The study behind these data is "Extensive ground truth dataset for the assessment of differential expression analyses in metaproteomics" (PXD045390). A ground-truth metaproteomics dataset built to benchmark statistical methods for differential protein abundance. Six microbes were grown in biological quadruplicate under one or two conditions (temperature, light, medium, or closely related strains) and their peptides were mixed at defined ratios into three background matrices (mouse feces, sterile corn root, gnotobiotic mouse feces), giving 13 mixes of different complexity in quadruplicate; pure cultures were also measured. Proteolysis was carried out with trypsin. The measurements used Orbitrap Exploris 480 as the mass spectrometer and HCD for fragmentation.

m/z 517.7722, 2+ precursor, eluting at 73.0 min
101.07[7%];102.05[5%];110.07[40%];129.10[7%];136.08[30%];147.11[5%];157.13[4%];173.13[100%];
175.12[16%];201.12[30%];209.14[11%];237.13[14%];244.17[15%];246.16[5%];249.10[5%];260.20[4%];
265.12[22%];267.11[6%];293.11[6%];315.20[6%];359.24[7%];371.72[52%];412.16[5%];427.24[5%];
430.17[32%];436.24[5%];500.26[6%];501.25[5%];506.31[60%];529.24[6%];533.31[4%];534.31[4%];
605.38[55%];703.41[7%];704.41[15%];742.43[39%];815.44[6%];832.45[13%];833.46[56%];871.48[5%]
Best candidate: LHDYFIAR
Confidence in the match: 0.75
Close rivals: anything else [0.25]
Measured neutral mass: 1033.530 Da
Ion assignments:
110.07 H immonium
136.08 Y immonium
175.12 y1
246.16 y2
359.24 y3
506.31 y4
529.24 b4
Looks chimeric with: TVEGLAFAPK, charge 2, m/z 516.79; its peaks: y1 147.11, b2 201.12, y2 244.17, y3 315.20, y5 533.31, y7 703.41, y8 832.45